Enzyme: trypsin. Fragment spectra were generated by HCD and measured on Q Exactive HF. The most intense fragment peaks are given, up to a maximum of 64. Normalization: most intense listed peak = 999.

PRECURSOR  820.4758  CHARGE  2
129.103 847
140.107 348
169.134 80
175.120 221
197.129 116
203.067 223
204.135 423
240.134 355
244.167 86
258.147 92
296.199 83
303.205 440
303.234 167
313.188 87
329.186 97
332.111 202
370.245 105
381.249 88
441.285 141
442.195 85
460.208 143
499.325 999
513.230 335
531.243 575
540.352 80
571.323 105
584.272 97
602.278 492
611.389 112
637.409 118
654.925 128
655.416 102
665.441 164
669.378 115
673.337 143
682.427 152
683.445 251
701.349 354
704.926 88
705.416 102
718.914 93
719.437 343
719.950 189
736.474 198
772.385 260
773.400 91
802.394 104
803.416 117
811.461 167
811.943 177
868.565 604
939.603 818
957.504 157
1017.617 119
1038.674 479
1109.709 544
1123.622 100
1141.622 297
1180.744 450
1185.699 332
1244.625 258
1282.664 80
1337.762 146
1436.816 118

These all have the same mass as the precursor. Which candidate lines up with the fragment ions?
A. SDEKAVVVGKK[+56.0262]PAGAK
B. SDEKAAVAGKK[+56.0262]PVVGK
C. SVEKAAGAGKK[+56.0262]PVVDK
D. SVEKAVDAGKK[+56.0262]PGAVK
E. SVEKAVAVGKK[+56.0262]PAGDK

Which one? B, SDEKAAVAGKK[+56.0262]PVVGK. b and y ions matched: 8 for A, 23 for B, 0 for C, 1 for D and 0 for E.

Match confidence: high, 90%
Ion assignments:
129.103 → y1-18
169.134 → internal PV-28
197.129 → internal PV
203.067 → b2
204.135 → y2
240.134 → internal EK-18
258.147 → internal EK
296.199 → internal PVV
303.205 → y3
313.188 → internal AAVA
329.186 → internal EKA
332.111 → b3
370.245 → internal GKK[+56.0262]
381.249 → internal K[+56.0262]PV
441.285 → internal AGKK[+56.0262]
442.195 → b4-18
460.208 → b4
499.325 → y5
513.230 → b5-18
531.243 → b5
571.323 → b11^2
584.272 → b6-18
602.278 → b6
654.925 → y13^2
669.378 → b13^2
683.445 → y6
701.349 → b7
718.914 → b14^2
772.385 → b8
868.565 → y8
939.603 → y9
957.504 → b10
1038.674 → y10
1109.709 → y11
1123.622 → b11-18
1141.622 → b11
1180.744 → y12
1436.816 → b14